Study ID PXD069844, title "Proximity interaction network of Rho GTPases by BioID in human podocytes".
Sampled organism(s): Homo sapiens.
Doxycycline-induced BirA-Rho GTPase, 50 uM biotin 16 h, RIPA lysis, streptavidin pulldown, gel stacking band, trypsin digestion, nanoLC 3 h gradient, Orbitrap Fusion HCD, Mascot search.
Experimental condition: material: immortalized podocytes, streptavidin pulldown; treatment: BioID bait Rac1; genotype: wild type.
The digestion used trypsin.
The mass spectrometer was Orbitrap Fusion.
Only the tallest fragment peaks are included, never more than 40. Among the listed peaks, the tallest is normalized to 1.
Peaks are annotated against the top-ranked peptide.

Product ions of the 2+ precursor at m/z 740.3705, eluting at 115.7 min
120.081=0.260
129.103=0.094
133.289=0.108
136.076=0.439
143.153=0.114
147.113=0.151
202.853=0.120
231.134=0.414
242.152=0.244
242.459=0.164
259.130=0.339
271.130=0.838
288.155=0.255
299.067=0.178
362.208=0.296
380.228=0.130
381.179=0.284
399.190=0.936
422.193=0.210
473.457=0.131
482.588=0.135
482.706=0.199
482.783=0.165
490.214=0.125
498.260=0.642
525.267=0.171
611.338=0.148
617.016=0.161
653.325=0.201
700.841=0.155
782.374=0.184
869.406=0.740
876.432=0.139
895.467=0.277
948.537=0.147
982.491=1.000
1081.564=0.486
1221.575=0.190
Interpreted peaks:
147.113 y_1+
362.208 y_3+
525.267 y_4+
653.325 y_5+
782.374 y_6+
869.406 y_7+
982.491 y_8+
1081.564 y_9+
271.130 b_2+
399.190 b_3+
498.260 b_4+
611.338 b_5+
129.103 y_1-H2O+
381.179 b_3-H2O+
242.152 internal LQ
136.076 immonium Y
Likeliest peptide: [Formyl]-ELQVLSEQYSQK (90%)
Calculated monoisotopic mass: 1478.7253 Da
Explained intensity: 62%
Cleavages seen: 9 of 11
Protein: TRIO and F-actin-binding protein (TRIOBP, Q9H2D6)
Species: Homo sapiens
Stretches of unproven order: E1-L2, S10-Q11